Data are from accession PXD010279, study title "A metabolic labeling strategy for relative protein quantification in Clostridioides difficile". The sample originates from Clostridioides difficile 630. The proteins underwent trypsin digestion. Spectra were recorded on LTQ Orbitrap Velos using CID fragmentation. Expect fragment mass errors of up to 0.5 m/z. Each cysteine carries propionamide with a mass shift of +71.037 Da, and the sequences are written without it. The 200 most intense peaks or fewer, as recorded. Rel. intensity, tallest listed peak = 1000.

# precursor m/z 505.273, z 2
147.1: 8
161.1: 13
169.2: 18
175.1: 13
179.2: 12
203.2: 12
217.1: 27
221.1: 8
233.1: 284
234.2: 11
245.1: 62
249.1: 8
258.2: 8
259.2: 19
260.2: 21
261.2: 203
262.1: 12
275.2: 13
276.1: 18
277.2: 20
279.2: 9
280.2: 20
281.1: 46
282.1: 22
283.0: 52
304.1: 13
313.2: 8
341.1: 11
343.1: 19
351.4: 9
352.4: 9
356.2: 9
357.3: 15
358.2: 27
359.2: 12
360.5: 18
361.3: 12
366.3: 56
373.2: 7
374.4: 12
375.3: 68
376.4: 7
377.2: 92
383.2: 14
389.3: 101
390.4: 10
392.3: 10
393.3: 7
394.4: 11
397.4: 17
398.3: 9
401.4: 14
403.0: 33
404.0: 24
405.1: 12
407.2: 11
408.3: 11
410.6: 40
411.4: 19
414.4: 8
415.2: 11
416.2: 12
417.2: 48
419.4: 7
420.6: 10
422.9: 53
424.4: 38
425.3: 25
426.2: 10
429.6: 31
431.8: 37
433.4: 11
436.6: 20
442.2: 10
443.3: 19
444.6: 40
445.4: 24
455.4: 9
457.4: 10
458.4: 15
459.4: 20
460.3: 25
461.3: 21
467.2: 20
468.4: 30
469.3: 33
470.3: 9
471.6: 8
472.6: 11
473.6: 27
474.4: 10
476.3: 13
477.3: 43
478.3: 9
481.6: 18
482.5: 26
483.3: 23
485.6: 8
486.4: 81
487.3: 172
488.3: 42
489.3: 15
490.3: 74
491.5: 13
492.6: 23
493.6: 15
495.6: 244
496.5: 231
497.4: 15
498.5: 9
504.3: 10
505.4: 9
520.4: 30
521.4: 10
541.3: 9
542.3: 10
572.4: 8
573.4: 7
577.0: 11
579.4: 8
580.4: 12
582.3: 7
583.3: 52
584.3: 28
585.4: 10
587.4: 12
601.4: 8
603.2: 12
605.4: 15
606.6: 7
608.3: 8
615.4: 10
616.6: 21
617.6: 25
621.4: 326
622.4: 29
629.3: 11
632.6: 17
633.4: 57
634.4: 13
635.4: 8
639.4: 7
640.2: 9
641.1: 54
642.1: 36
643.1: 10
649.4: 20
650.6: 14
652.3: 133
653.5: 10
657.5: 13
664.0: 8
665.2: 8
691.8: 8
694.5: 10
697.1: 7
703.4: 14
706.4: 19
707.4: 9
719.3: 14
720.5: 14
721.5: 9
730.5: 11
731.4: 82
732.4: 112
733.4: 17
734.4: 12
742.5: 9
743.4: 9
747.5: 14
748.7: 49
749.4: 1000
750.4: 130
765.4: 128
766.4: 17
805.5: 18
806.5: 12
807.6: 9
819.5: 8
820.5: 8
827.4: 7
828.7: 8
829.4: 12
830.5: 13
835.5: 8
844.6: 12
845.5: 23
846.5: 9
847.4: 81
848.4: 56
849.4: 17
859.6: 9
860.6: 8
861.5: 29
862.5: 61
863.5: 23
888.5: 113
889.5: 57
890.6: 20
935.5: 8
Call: FLQMLTEK
Estimated confidence: high
PTMs: none
Chemical formula: C46H76N10O13S
Share of listed intensity explained: 39%
Taxon: Clostridioides difficile
Order not shown by the fragments: T6-K8
Assigned peaks:
ion	m/z
y6	749.4
y5	621.4
a2	233.1
b2	261.2
y6+i	750.4
y6-NH3	732.4
b3	389.3
y3	377.2
y6-H2O	731.4
y4	490.3
y6^2	375.3
y7	862.5
b5	633.4
b4	520.4
y5+i	622.4
y6-NH3+i	733.4
y4+i	491.5
b5+i	634.4
b4+i	521.4
b3+i	390.4